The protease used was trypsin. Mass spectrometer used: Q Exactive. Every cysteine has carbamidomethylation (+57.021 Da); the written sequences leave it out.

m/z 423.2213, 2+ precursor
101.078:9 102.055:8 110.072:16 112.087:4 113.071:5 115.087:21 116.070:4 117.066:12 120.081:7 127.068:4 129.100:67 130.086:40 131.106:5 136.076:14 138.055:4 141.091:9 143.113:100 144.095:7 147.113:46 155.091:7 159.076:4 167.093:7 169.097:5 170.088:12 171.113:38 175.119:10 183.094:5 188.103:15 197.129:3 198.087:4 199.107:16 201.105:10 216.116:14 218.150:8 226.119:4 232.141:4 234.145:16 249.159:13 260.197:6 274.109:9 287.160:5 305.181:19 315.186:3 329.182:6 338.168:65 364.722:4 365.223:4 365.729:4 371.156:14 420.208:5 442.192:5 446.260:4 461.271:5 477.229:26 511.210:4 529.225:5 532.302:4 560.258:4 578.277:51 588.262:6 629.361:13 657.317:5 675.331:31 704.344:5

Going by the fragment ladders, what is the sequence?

The precursor appears at m/z 423.2213 with charge 2+; its neutral mass is 844.428 Da.

From the C-terminus, the y series, with water plus one proton (19.018) as its origin:
y1 147.113: +128.095 = K
y2 234.145: +87.032 = S
y3 305.181: +71.036 = A
y4 420.208: +115.027 = D
y5 477.229: +57.021 = G
y6 578.277: +101.048 = T
y7 675.331: +97.054 = P
Difference between MH+ and the last y ion: 170.10 = a gap that may be A + V, or G + L/I (this step gives no order)

Sequence with mass gaps: [170.10 Da]PTGDASK.

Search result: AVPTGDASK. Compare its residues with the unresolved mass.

170.10 = AV (calculated 170.106)
Whole peptide: calculated 844.429 Da, measured 844.428.

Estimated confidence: 99%
Marked peaks: y1-NH3 = 130.086, y1 = 147.113, b2 = 171.113, y2 = 234.145, y3 = 305.181, y7++ = 338.168, internal PTGD = 371.156, y4 = 420.208, internal PTGDA = 442.192, y5 = 477.229, internal PTGDAS = 529.225, y6 = 578.277, y7-H2O = 657.317, y7 = 675.331